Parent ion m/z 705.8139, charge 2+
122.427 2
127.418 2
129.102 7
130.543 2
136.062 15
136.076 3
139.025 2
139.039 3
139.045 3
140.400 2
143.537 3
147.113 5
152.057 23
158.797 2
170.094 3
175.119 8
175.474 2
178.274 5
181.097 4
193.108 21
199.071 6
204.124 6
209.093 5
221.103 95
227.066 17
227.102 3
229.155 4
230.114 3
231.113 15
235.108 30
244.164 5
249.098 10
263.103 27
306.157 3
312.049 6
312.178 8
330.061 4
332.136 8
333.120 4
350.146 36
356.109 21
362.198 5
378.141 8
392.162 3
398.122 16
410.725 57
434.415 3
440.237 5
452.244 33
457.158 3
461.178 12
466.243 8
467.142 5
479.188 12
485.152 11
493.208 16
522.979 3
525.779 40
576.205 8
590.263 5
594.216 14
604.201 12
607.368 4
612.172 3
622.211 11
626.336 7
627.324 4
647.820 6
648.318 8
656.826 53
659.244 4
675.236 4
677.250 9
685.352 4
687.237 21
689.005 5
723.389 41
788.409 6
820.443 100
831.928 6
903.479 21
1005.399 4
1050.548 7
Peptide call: DFFT[Phospho]PPSVQHR (0.99)
Modified residues: phosphorylation on T4
Molecular formula: C61H88N17O20P
Monoisotopic mass: 1409.6129 Da
Cleavages seen: 7 of 10
Fragment assignments: 175.119 (y1); 235.108 (a2); 263.103 (b2); 312.178 (y2); 362.198 (y6^2); 392.162 (b3-H2O); 410.725 (y7^2); 440.237 (y3); 452.244 (y8-H3PO4^2); 493.208 (b4-H3PO4); 525.779 (y9-H3PO4^2); 590.263 (b5-H3PO4); 626.336 (y5); 656.826 (parent-H3PO4^2); 723.389 (y6); 820.443 (y7); 903.479 (y8-H3PO4); 1050.548 (y9-H3PO4)

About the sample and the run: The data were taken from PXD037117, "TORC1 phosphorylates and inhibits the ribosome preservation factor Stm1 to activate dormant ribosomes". Species listed for the study: Saccharomyces cerevisiae and Homo sapiens. Sample details: extract: phosphopeptides (Fe(III)-IMAC enrichment). Mass spectrometer: Orbitrap Fusion Lumos.